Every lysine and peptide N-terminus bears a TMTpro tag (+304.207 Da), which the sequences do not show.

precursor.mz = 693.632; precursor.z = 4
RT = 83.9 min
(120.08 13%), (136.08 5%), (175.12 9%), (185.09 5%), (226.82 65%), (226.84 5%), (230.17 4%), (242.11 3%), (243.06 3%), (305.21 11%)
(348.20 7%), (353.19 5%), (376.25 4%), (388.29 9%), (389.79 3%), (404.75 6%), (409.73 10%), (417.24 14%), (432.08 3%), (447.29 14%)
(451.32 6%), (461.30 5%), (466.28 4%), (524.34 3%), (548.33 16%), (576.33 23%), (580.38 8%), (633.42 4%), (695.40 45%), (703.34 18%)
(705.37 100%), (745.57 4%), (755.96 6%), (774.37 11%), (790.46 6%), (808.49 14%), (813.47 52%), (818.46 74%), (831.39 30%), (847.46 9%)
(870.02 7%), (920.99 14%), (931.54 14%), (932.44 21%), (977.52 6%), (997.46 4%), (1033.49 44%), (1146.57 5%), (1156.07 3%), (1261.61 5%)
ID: AAEELIFKDITTGAGNDIER [high]
Mods: only the fixed ones
Explained intensity: 78%
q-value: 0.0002
Protein: ATP-dependent zinc metalloprotease FtsH 1 (ftsH1, Q6MLS7)
Order not fixed by the main ion series: G15-D17, I18-E19
Fragment matches:
(120.08 13%) <imm. F>, (136.08 5%) <unknown>, (175.12 9%) <y1>, (185.09 5%) <unknown>, (226.82 65%) <unknown>, (226.84 5%) <unknown>, (230.17 4%) <unknown>, (242.11 3%) <unknown>, (243.06 3%) <unknown>, (305.21 11%) <whole tag>
(348.20 7%) <unknown>, (353.19 5%) <unknown>, (376.25 4%) <b1>, (388.29 9%) <unknown>, (389.79 3%) <unknown>, (404.75 6%) <unknown>, (409.73 10%) <unknown>, (417.24 14%) <y3>, (432.08 3%) <unknown>, (447.29 14%) <b2>
(451.32 6%) <unknown>, (461.30 5%) <unknown>, (466.28 4%) <unknown>, (524.34 3%) <unknown>, (548.33 16%) <a3>, (576.33 23%) <b3>, (580.38 8%) <internal-FK>, (633.42 4%) <unknown>, (695.40 45%) <internal-FKD>, (703.34 18%) <y6>
(705.37 100%) <b4>, (745.57 4%) <unknown>, (755.96 6%) <b8^2+>, (774.37 11%) <y7>, (790.46 6%) <a5>, (808.49 14%) <internal-IFKD>, (813.47 52%) <b9^2+>, (818.46 74%) <b5>, (831.39 30%) <y8>, (847.46 9%) <y13^2+>
(870.02 7%) <b10^2+>, (920.99 14%) <y14^2+>, (931.54 14%) <b6>, (932.44 21%) <y9>, (977.52 6%) <y15^2+>, (997.46 4%) <unknown>, (1033.49 44%) <y10>, (1146.57 5%) <y11>, (1156.07 3%) <unknown>, (1261.61 5%) <y12>

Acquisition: Sample organism: Bdellovibrio bacteriovorus HD100. The sample: strain: HD100 and K-12 MG1655; material: cell pellet; genotype: wild type; medium: Ca/HEPES buffer. Proteolysis: trypsin. Spectra from Orbitrap Fusion Lumos.